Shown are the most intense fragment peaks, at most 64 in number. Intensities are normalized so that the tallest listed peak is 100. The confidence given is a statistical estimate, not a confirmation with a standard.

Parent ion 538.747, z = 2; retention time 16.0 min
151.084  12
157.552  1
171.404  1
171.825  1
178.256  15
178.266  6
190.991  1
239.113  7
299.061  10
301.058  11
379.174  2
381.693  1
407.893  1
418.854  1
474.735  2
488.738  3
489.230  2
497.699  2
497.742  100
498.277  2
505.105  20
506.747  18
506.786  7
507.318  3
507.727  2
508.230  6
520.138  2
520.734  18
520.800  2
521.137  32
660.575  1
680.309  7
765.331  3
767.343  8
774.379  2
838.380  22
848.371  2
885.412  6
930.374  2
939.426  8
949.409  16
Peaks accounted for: 239.113: b2+, 379.174: b4-H2O+, 506.747: parent-CH4SO++, 680.309: y6+, 765.331: b8-H2O+, 767.343: y7+, 774.379: y8-CH4SO+, 838.380: y8+, 930.374: b9+, 939.426: y9+
Assignment: HTASPTGMM[Oxidation]K - 80%; else HTASPTGM[Oxidation]MK - 20%
Measured neutral mass: 1075.479 Da

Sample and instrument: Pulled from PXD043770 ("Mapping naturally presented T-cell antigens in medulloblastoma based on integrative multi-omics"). Sample species: Homo sapiens. Conditions of this sample: material: brain tumor tissue; clinical group: medulloblastoma; extract: HLA class I immunoprecipitation (W6/32). The samples were not digested with a protease. Fragmentation: CID; instrument: Orbitrap Fusion Lumos.